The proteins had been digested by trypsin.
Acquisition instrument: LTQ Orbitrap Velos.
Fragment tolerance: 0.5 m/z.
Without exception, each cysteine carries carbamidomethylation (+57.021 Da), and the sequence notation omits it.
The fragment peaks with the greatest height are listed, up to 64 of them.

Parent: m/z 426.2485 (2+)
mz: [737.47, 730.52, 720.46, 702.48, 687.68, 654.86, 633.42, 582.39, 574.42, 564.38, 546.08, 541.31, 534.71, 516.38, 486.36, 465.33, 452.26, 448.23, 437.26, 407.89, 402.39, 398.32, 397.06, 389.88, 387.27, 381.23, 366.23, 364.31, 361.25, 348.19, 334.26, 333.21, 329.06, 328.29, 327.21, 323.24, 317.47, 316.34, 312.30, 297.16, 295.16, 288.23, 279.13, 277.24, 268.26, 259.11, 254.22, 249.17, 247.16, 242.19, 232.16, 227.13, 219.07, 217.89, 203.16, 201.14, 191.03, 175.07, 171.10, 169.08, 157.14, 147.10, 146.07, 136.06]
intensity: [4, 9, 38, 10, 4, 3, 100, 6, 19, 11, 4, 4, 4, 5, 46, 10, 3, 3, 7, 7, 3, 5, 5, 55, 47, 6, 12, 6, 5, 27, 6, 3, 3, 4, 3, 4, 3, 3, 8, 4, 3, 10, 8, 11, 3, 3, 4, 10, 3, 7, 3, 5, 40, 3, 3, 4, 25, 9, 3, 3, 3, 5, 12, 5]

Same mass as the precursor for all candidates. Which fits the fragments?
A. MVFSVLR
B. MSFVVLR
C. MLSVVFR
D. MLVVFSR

B

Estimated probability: 98%
Fragment assignments: 633.42 y5 | 387.27 y3 | 486.36 y4 | 219.07 b2 | 720.46 y6 | 348.19 b3-H2O | 191.03 a2 | 366.23 b3 | 564.38 b5 | 288.23 y2 | 465.33 b4 | 702.48 y6-H2O | 175.07 y1 | 437.26 a4 | 201.14 b2-H2O | 157.14 y1-H2O